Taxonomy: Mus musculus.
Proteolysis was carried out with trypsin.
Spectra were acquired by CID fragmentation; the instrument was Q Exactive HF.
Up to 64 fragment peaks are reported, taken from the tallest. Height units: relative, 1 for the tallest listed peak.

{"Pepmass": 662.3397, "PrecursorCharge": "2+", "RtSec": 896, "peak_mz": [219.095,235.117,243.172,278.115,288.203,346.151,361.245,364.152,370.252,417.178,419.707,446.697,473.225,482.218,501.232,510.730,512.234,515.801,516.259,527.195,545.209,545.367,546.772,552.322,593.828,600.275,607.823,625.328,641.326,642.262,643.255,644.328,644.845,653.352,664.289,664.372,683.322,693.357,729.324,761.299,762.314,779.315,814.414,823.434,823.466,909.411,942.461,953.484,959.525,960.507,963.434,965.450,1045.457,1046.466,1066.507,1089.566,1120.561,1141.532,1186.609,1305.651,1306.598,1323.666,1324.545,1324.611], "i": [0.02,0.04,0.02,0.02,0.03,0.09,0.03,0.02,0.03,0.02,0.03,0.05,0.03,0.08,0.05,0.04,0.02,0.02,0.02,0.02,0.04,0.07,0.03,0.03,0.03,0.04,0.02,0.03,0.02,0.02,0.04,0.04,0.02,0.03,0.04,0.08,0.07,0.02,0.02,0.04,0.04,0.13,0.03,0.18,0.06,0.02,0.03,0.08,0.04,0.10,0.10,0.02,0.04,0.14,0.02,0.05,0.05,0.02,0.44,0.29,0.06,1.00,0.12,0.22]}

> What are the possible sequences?
HPEHYDLATLK
Certainty: firm, 99%

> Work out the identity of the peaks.
235.117 b2, 243.172 y2-NH3, 346.151 b3-H2O, 361.245 y3, 446.697 b7++, 482.218 b8++, 545.367 y5, 664.289 b5, 761.299 b6-H2O, 779.315 b6, 823.466 y7, 960.507 y8, 963.434 b8, 1046.466 b9-H2O, 1089.566 y9, 1186.609 y10, 1323.666 precursor